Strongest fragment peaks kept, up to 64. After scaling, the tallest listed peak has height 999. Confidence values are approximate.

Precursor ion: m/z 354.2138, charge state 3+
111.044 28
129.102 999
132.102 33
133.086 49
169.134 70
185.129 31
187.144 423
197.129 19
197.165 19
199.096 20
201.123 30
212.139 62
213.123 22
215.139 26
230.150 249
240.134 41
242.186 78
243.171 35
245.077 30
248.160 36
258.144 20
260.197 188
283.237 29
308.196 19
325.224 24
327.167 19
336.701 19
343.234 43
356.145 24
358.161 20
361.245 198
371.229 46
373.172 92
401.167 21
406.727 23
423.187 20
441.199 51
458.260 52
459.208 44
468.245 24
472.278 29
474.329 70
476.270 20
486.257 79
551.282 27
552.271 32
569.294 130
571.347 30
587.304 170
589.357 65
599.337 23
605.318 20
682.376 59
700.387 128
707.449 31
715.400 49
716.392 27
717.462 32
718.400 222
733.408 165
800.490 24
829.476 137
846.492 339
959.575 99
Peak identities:
y1 +L 132.102
y2 +K 260.197
y3 +T 361.245
y4 +L 474.329
y5 +D 589.357
y6 +E 718.400
y7 +K 846.492
y8 +L 959.575
b2 +TL 215.139
b3 +K 343.234
b4 +E 472.278
b5 +D 587.304
b6 +L 700.387
y2-H2O 242.186
y2-NH3 243.171
y5-H2O 571.347
b2-H2O 197.129
b3-H2O 325.224
b5-H2O 569.294
b6-H2O 682.376
a2 187.144
int(TK-H2O) 212.139
int(TK) 230.150
int(KE-H2O) 240.134
int(ED) 245.077
int(KE) 258.144
int(EDL) 358.161
int(LKE) 371.229
int(KED) 373.172
int(DLTK) 458.260
int(EDLT) 459.208
int(LKED) 486.257
Shortlist:
- TLKEDLTKL (99%)
Modifications: none
Theoretical neutral mass: 1059.6176 Da
Backbone bonds with an ion: 8 of 8
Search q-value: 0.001
Protein match: Filamin A-interacting protein 1-like (FILIP1L, Q4L180)
Protein positions: 485-493
Observed mass: 1059.620 Da
Order taken from the database: none

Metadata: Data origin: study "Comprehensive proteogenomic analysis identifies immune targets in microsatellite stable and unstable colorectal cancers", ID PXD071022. Organism: Homo sapiens. The sample: material: primary tumor tissue (colon); clinical group: colorectal adenocarcinoma; extract: HLA class I peptides (W6/32 immunoprecipitation). No protease step here; the peptides were measured undigested. The spectra were recorded on Orbitrap Ascend.